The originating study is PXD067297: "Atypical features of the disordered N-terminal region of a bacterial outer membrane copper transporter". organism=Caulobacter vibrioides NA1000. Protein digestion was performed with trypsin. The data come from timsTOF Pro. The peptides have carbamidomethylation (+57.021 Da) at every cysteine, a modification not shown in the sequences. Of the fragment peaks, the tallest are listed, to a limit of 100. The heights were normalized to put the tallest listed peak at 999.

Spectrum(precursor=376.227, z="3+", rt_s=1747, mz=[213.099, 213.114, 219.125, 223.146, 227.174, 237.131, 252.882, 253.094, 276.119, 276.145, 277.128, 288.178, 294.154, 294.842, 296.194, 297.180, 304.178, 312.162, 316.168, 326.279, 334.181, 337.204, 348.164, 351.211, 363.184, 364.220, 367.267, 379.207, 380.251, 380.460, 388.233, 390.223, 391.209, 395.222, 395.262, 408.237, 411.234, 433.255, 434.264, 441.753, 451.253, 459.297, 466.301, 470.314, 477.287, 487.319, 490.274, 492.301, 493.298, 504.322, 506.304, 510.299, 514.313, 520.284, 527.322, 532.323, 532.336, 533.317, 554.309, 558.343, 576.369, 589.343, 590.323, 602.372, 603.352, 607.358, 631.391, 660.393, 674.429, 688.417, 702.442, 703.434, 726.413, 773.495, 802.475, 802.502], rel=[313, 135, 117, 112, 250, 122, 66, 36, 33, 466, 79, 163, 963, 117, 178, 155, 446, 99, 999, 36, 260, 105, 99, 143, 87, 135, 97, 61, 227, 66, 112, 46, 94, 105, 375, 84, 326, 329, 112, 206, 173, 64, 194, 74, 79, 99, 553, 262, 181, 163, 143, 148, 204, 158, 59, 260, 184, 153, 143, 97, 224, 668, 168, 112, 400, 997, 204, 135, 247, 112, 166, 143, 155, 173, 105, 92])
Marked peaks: 213.099 (y2 +HG), 312.162 (y3 +V), 411.234 (y4 +V), 510.299 (y5 +V), 607.358 (y6 +P), 304.178 (y6 2+), 227.174 (b2 +LL), 294.154 (y3-H2O)
Peptide call: LLGVHPVVVHG
Confidence: 99%
Calculated monoisotopic mass: 1125.6659 Da
Share of listed intensity explained: 23%
Backbone bonds with an ion: 6 of 10
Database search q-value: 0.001
Species: Caulobacter vibrioides
Order not shown by the fragments: G3-H5, H10-G11